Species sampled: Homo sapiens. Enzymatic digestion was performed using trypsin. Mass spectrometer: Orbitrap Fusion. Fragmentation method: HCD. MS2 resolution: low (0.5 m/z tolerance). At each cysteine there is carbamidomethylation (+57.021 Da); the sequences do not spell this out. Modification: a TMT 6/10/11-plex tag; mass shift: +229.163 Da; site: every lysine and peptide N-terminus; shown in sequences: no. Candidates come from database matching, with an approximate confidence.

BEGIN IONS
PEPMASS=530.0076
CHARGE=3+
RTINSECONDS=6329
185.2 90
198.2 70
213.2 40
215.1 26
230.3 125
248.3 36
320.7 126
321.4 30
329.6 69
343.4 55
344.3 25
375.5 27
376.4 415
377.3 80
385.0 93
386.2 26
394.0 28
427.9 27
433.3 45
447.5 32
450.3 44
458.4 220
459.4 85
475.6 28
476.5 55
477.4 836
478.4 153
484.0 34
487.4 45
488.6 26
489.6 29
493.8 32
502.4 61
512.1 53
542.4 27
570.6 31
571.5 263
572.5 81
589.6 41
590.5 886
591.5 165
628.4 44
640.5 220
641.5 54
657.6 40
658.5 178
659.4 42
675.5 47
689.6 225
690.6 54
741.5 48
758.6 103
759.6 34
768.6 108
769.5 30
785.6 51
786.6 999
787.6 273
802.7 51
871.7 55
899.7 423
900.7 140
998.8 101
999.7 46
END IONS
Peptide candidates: {"IDISQLVITK": "99%"}
Modifications: only the fixed ones | Calculated monoisotopic mass: 1587.0013 Da | Precursor error: -0.2 ppm | Matched intensity: 77% | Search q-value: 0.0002 | Protein match: DNA polymerase delta catalytic subunit (POLD1, P28340) | Residues: 876-885 | Protein's organism: Homo sapiens | Measured neutral mass: 1587.001 Da | Order taken from the database: none
Marked peaks:
b5: 786.6
y3: 590.5
y2: 477.4
b6: 899.7
y1: 376.4
b5+i: 787.6
b3: 571.5
y4: 689.6
b2: 458.4
b4-H2O: 640.5
b4: 658.5
y3+i: 591.5
y2+i: 478.4
b6+i: 900.7
b5-H2O: 768.6
b7: 998.8
b5-H2O²⁺: 385.0
b2+i: 459.4
y1+i: 377.3
b1: 343.4
b4-H2O+i: 641.5
y4+i: 690.6
y5-NH3: 785.6
y5: 802.7
b6²⁺: 450.3
b4+i: 659.4